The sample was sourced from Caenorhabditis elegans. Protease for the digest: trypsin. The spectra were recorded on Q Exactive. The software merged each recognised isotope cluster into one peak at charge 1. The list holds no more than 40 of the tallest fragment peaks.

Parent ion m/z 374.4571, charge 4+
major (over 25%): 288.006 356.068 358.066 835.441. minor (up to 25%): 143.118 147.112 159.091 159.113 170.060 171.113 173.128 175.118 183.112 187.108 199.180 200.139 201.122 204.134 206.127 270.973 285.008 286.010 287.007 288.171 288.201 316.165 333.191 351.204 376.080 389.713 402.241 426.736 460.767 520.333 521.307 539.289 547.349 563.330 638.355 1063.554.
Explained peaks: y1 +K = 147.112 | y2 +W = 333.191 | b4 = 520.333 | b6++ +EE = 389.713 | b7 +G = 835.441 | b9 +ID = 1063.554 | y2-NH3 = 316.165 | a2 = 199.180 | imm. W = 159.091
What it could be:
1. LLRHEEGIDVWK (0.99)
Theoretical neutral mass: 1493.7991 Da
Precursor mass error: +0.2 ppm
Explained intensity: 20%
Bonds covered: 6 of 11
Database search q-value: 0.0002
Source protein: HEAT repeat-containing protein 1 homolog (toe-1, Q23495)
Location: 324-335
Precursor neutral mass: 1493.799 Da
Order not shown by the fragments: L1-H4, I8-D9